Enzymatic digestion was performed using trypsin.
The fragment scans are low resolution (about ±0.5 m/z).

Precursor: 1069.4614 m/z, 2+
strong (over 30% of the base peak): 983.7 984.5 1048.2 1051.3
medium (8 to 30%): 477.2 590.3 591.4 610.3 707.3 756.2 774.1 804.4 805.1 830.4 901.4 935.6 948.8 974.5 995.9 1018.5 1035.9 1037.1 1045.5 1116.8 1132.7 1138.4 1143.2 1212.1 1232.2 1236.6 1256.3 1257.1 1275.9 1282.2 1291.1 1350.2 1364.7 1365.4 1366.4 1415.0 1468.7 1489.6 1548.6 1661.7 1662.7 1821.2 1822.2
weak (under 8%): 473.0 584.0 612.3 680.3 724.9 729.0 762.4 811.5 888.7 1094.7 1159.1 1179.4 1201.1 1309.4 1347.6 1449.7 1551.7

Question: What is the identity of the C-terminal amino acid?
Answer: Residue: lysine (K).

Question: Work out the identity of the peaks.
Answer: y5 (477.2), y6 (590.3), y6 iso1 (591.4), b7-H2O (756.2), y8 (804.4), y18-H2O++ (974.5), y18++ (983.7), y11 (1236.6), y12-NH3 (1347.6), y12 (1364.7), b12 (1449.7), b13 (1548.6), b14 (1661.7), b14 iso1 (1662.7)

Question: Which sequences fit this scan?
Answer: [Carbamyl]-EGGWDSVQDWMDVLSGGEK
Confidence: 0.90
Runners-up: none

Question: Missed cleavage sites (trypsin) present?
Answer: No missed cleavages.

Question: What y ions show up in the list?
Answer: y5, y6, y8, y11, y12 and y18.

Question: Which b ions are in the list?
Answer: b12, b13 and b14.